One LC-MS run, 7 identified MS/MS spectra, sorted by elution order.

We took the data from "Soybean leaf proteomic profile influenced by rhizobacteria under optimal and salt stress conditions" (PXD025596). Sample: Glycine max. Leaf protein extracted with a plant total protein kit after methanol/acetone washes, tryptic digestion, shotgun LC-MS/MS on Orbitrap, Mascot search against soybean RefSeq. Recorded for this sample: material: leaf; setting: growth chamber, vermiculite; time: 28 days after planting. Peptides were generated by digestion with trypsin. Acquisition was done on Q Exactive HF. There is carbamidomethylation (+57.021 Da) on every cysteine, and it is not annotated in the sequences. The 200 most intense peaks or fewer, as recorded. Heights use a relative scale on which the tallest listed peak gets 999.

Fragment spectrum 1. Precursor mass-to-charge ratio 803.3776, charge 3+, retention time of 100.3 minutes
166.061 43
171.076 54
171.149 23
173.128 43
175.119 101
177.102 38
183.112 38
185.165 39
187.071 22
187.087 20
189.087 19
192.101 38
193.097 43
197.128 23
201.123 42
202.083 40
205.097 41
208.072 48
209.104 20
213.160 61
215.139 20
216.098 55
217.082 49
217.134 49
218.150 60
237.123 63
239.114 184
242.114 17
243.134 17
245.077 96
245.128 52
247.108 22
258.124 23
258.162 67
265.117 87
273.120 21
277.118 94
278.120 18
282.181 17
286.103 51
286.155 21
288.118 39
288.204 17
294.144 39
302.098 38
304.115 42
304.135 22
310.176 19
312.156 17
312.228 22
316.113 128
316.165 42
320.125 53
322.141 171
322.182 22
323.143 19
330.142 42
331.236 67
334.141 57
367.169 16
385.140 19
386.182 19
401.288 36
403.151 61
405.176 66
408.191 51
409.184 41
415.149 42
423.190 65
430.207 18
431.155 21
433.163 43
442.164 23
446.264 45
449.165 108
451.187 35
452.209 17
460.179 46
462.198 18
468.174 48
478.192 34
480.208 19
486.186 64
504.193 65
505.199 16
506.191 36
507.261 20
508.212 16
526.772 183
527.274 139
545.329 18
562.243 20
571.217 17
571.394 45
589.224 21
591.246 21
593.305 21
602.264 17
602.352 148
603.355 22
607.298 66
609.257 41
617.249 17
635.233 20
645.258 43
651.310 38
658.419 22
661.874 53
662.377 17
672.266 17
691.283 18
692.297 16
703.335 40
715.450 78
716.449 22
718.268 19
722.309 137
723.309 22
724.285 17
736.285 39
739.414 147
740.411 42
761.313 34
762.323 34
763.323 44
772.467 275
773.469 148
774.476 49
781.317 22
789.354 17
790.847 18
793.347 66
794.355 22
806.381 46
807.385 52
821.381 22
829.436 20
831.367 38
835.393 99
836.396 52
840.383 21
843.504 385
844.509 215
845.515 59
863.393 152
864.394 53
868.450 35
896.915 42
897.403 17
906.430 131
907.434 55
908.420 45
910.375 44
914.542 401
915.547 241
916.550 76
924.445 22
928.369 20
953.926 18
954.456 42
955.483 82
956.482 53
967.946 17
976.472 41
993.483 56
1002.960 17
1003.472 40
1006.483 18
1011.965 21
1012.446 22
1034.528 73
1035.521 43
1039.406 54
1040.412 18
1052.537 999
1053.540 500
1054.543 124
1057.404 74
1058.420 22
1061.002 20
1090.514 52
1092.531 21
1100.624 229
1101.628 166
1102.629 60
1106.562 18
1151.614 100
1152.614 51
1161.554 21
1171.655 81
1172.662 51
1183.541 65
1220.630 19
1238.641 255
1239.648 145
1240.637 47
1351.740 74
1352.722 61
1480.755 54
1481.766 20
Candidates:
* TGYTGEDGFEISVPSEHGVDLAK (99%)
Theoretical neutral mass: 2407.1179 Da
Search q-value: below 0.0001
Identified fragments: y(10) at 1052.537; y(10) isotope at 1053.540; y(12) at 1238.641; y(10)^2 at 526.772; b(3) at 322.141; y(6) at 602.352; y(7) at 739.414; y(12) isotope at 1239.648; y(10)^2 isotope at 527.274; y(10) 2nd isotope at 1054.543; internal EDGF at 449.165; y(11) at 1151.614; y(9) at 955.483; b(10) at 1057.404; y(13) at 1351.740; y(10)-H2O at 1034.528; y(3) at 331.236; b(4)-H2O at 405.176; b(4) at 423.190; y(2) at 218.150; internal GFE at 334.141; y(19)^2 at 993.483; b(10)-H2O at 1039.406; y(14) at 1480.755; internal DGF at 320.125; y(9) isotope at 956.482; y(11) isotope at 1152.614; y(4) at 446.264; b(9)-H2O at 910.375; y(7) isotope at 740.411; y(2)-NH3 at 201.123; internal HGVD at 409.184; b(6) at 609.257; internal TGE at 288.118; a(3) at 294.144; internal GED at 302.098; internal YTGE at 451.187; y(8) at 868.450; b(3)-H2O at 304.135; b(8) at 781.317; y(6) isotope at 603.355; b(6)-H2O at 591.246; y(14) isotope at 1481.766; b(9) at 928.369; b(5) at 480.208; y(12)-H2O at 1220.630; b(3) isotope at 323.143; y(5) at 545.329; b(10)-H2O isotope at 1040.412; b(5)-H2O at 462.198; b(7) at 724.285

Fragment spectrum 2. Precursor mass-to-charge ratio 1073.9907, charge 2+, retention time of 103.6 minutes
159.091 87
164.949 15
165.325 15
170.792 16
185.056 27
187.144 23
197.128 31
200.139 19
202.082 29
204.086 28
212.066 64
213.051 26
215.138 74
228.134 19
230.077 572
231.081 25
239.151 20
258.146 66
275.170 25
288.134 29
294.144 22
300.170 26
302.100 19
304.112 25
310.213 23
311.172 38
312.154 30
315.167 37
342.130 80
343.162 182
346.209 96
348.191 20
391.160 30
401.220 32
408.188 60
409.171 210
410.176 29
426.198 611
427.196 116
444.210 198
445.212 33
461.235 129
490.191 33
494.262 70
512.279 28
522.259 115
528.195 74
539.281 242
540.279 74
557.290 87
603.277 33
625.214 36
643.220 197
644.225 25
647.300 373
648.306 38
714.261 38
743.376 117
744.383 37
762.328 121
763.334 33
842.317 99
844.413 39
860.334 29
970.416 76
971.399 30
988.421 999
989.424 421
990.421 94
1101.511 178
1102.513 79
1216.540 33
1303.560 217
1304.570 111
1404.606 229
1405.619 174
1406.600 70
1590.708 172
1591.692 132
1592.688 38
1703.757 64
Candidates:
* DNLTLWTSDIPEDGEDAQK (99%)
Theoretical neutral mass: 2145.9702 Da
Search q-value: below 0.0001
Identified fragments: y(9) at 988.421; b(4)-H2O at 426.198; b(2) at 230.077; y(9) isotope at 989.424; y(6) at 647.300; b(5)-H2O at 539.281; y(13) at 1404.606; y(12) at 1303.560; b(4) at 444.210; internal PEDGED at 643.220; b(3) at 343.162; y(10) at 1101.511; y(13) isotope at 1405.619; y(14) at 1590.708; y(4) at 461.235; y(7) at 762.328; b(6) at 743.376; y(12) isotope at 1304.570; y(3) at 346.209; y(9) 2nd isotope at 990.421; imm W at 159.091; b(5) at 557.290; internal PED at 342.130; y(10) isotope at 1102.513; y(9)-H2O at 970.416; internal PEDGE at 528.195; internal LT at 215.138; y(2)-NH3 at 258.146; y(15) at 1703.757; b(2)-H2O at 212.066; b(7) at 844.413; y(6) isotope at 648.306; a(3) at 315.167; b(6) isotope at 744.383; y(11) at 1216.540; y(7) isotope at 763.334; internal WTSD at 490.191; b(4) isotope at 445.212; internal TLW at 401.220; internal LT-H2O at 197.128; y(9)-NH3 at 971.399; a(2) at 202.082; internal WT at 288.134; internal LW at 300.170; b(2)-NH3 at 213.051; y(2) at 275.170; internal TSD at 304.112; b(2) isotope at 231.081; internal PEDGED isotope at 644.225; internal LT-CO at 187.144; internal EDG at 302.100; internal NL at 228.134; internal NL-CO at 200.139

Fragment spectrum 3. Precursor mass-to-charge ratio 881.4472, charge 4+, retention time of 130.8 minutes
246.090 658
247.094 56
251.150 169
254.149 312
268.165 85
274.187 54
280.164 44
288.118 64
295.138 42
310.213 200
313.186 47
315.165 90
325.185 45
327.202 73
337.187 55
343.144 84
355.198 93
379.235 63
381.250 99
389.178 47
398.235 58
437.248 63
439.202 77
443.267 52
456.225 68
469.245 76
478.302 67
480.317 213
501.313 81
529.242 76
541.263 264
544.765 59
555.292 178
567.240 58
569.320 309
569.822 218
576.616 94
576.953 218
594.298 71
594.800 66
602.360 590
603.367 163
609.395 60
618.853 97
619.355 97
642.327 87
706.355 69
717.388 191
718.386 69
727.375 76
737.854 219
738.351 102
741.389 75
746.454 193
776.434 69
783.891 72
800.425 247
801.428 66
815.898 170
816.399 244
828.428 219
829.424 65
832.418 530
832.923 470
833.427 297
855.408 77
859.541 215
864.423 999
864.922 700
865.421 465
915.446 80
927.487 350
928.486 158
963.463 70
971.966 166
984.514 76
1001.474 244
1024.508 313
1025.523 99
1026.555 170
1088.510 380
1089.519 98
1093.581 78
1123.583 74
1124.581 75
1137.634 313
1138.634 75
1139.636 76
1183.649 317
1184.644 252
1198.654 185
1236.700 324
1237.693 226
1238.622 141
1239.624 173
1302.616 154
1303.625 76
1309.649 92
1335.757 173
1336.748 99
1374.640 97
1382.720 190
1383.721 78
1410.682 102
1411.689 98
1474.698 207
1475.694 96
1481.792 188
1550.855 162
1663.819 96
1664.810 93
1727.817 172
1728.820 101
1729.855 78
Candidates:
* MNPLVSVLHLYDVVNTPGVTADVSHM(ox)DTGAVVR (98%)
Theoretical neutral mass: 3521.7647 Da
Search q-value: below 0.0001
Identified fragments: y(8) at 864.423; b(2) at 246.090; y(6) at 602.360; y(8) isotope at 865.421; y(10) at 1088.510; internal PGV at 254.149; internal PGVTAD at 541.263; y(8)-CH4SO at 800.425; y(16)^2 isotope at 816.399; y(9) at 1001.474; y(14)^2 at 737.854; y(14) at 1474.698; internal PLV at 310.213; y(7) at 717.388; b(12) at 1382.720; b(13) at 1481.792; b(5) at 555.292; y(17) at 1727.817; y(16)^2 at 815.898; y(19)^2 at 971.966; y(6) isotope at 603.367; y(12) at 1302.616; y(14)^2 isotope at 738.351; y(17) isotope at 1728.820; y(10) isotope at 1089.519; y(14) isotope at 1475.694; y(17)^3 at 576.616; internal TPGV at 355.198; y(13)-CH4SO at 1309.649; internal VNT at 315.165; b(6) at 642.327; b(3) at 343.144; y(5) at 501.313; b(12) isotope at 1383.721; b(4)-NH3 at 439.202; y(17)-H2O^2 at 855.408; internal HLYD at 529.242; y(12) isotope at 1303.625; y(11)-CH4SO isotope at 1124.581; b(7) at 741.389; y(11)-CH4SO at 1123.583; internal GAVV at 327.202; y(16)-CH4SO^2 at 783.891; y(11)^2 at 594.298; y(19)-NH3^2 at 963.463; y(7) isotope at 718.386; b(4) at 456.225; y(11)^2 isotope at 594.800; y(8)-CH4SO isotope at 801.428; internal TAD at 288.118; internal SVLH at 437.248; internal PLVSVL at 609.395; y(10)^2 at 544.765; b(2) isotope at 247.094; y(2) at 274.187; internal VVN at 313.186; internal NPL at 325.185

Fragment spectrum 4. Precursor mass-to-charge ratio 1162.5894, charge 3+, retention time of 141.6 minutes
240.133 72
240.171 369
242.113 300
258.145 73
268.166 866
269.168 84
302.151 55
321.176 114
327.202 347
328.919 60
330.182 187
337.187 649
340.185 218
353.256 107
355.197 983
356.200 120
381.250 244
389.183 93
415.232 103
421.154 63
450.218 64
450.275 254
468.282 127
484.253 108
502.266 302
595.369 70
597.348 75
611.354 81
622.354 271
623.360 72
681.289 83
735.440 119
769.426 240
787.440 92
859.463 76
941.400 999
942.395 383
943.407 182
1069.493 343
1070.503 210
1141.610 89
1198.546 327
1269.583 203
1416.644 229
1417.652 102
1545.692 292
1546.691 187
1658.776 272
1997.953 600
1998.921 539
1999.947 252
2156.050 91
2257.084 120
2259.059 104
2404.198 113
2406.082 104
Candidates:
* FSIPGISPGIIFTGTPLEIEFAEKPYCAESSK (90%)
Theoretical neutral mass: 3484.7476 Da
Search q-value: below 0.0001
Identified fragments: y(8) at 941.400; internal EKP at 355.197; internal IPG at 268.166; internal EKP-H2O at 337.187; y(17) at 1997.953; y(8) isotope at 942.395; y(9) at 1069.493; y(10) at 1198.546; b(5) at 502.266; internal SPG at 242.113; y(13) at 1545.692; y(14) at 1658.776; internal IPGI at 381.250; y(12) at 1416.644; internal PLE at 340.185; y(9) isotope at 1070.503; y(11) at 1269.583; b(3)-H2O at 330.182; y(13) isotope at 1546.691; internal EKP isotope at 356.200; y(20) at 2257.084; y(3) at 321.176; b(5)-H2O at 484.253; y(12) isotope at 1417.652; y(19) at 2156.050; internal IPG isotope at 269.168; y(6) at 681.289; b(6)-H2O at 597.348; internal GIS at 258.145; internal GIS-H2O at 240.133; y(4) at 450.218; internal PYC at 421.154

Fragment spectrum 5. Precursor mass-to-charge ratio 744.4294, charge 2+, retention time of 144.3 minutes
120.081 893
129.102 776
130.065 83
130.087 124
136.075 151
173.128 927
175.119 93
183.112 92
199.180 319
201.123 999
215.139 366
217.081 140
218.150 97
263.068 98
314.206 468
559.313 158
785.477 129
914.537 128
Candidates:
* TVLIM(ox)ELINNIAK (99%)
Theoretical neutral mass: 1486.8429 Da
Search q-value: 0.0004
Identified fragments: b(2) at 201.123; a(2) at 173.128; y(1)-H2O at 129.102; b(3) at 314.206; y(5) at 559.313; y(7) at 785.477; y(8) at 914.537; y(1)-NH3 at 130.087; y(2) at 218.150; b(2)-H2O at 183.112

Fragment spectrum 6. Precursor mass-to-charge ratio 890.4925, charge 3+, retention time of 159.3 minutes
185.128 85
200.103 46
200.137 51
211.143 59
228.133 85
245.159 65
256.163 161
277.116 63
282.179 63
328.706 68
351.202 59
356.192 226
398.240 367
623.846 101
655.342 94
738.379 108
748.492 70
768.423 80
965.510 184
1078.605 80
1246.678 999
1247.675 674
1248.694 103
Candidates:
* ALAAAGAEILVGTWVPALNIFESSLR (90%)
Theoretical neutral mass: 2668.4588 Da
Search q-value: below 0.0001
Identified fragments: y(11) at 1246.678; y(11) isotope at 1247.675; b(5) at 398.240; y(8) at 965.510; b(3) at 256.163; y(6) at 738.379; y(11)^2 at 623.846; b(8) at 655.342; internal LN at 228.133; b(2) at 185.128; b(9) at 768.423; y(9) at 1078.605; internal LN-CO at 200.137; internal AAG at 200.103

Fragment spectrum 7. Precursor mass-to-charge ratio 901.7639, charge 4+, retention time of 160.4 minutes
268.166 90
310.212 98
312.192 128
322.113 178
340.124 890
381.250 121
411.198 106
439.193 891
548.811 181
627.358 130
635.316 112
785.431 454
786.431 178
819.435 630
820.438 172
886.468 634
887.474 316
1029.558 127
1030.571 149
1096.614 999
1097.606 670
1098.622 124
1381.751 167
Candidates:
* DSHVPVLAPLPIGFAVFIVHLATIPITGTGINPAR (90%)
Theoretical neutral mass: 3603.0341 Da
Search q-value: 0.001
Identified fragments: y(11) at 1096.614; b(4) at 439.193; b(3) at 340.124; y(9) at 886.468; b(8) at 819.435; y(8) at 785.431; y(9) isotope at 887.474; y(11)^2 at 548.811; y(8) isotope at 786.431; b(3)-H2O at 322.113; b(8) isotope at 820.438; b(10) isotope at 1030.571; y(6) at 627.358; internal TIP at 312.192; b(10) at 1029.558; internal PVLA at 381.250; b(6) at 635.316; a(4) at 411.198; internal PVL at 310.212; internal PIG at 268.166